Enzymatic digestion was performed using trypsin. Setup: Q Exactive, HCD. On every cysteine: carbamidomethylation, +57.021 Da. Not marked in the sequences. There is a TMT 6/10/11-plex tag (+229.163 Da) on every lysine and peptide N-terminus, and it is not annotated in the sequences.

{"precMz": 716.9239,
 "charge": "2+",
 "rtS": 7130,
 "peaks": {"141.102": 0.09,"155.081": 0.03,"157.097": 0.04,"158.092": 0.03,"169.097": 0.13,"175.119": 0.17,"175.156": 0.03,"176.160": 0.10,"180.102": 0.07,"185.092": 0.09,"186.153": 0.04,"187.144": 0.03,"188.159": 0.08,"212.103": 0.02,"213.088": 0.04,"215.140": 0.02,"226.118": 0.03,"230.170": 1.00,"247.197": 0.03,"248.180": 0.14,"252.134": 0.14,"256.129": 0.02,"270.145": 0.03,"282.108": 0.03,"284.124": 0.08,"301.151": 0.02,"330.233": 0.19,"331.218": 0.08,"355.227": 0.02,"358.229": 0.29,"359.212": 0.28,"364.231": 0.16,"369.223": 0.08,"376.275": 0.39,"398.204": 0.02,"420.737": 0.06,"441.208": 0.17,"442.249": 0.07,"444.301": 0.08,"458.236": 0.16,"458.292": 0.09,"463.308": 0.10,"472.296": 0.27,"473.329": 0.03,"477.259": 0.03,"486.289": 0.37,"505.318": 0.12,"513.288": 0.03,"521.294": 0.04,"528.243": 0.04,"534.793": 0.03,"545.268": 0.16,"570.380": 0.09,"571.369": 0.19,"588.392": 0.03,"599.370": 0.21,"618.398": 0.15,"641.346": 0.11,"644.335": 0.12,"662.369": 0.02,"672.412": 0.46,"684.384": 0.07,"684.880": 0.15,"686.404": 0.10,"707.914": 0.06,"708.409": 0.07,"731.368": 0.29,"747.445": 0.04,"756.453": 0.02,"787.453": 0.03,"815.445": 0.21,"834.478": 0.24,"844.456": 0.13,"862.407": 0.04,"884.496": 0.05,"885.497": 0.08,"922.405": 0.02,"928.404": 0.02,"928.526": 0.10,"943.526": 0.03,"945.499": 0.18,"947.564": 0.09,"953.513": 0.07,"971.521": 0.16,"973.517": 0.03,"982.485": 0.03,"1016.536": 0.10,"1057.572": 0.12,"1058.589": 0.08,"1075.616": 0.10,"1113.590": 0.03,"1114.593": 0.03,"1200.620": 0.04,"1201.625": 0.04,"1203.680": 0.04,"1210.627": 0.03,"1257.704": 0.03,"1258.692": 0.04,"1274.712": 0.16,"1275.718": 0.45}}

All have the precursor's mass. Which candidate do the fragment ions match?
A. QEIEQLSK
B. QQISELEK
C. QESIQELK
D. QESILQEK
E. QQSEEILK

B
b and y ion matches: 5 for A, 14 for B, 6 for C, 6 for D and 6 for E.

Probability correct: 0.99
Ion assignments: whole tag (230.170); y1 (376.275); b2 (486.289); b1 (358.229); y5 (834.478); b5 (815.445); b3 (599.370); a1 (330.233); y3 (618.398); y2 (505.318); b7 (1057.572); b6 (928.526); y7 (1075.616); b4 (686.404); a2 (458.292); y6 (947.564); y7-NH3 (1058.589); p-NH3++ (708.409); p-H2O++ (707.914); y4 (747.445); a5 (787.453)